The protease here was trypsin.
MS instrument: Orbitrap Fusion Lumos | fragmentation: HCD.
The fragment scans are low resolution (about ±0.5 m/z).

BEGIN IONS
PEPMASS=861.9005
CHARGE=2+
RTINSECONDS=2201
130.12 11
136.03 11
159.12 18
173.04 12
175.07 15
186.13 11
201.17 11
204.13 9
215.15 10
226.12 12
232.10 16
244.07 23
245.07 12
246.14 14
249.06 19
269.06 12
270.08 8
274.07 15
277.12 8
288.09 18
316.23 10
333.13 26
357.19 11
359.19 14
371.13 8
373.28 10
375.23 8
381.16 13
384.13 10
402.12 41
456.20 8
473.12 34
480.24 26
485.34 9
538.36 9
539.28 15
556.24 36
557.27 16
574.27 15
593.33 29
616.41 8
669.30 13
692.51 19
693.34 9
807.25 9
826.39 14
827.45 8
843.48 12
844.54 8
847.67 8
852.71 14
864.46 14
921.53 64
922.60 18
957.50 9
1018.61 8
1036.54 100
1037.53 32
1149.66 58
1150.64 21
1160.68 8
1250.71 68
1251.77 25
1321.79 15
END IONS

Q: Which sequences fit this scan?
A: [+43.0058]-DENATLDGGDVLFTGR
Posterior probability: 85%
Close rivals: nothing close

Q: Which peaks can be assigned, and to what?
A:
175.07 y1
232.10 y2
333.13 y3
480.24 y4
593.33 y5
692.51 y6
864.46 y8
921.53 y9
1036.54 y10
1149.66 y11
1250.71 y12
1321.79 y13
159.12 b1
288.09 b2
402.12 b3
473.12 b4
574.27 b5
215.15 y2-NH3
316.23 y3-NH3
1018.61 y10-H2O
384.13 b3-H2O
456.20 b4-NH3
556.24 b5-H2O
669.30 b6-H2O
693.34 y6 isotope
922.60 y9 isotope
1037.53 y10 isotope
1150.64 y11 isotope
1251.77 y12 isotope

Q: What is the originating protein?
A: N(G),N(G)-dimethylarginine dimethylaminohydrolase 1 (Ddah1, Q9CWS0), residues 121 to 136.

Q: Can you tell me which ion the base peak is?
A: That's y10 at m/z 1036.54, in other words the last 10 residues (DGGDVLFTGR), charge 1+.

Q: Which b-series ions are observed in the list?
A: b1, b2, b3, b4 and b5.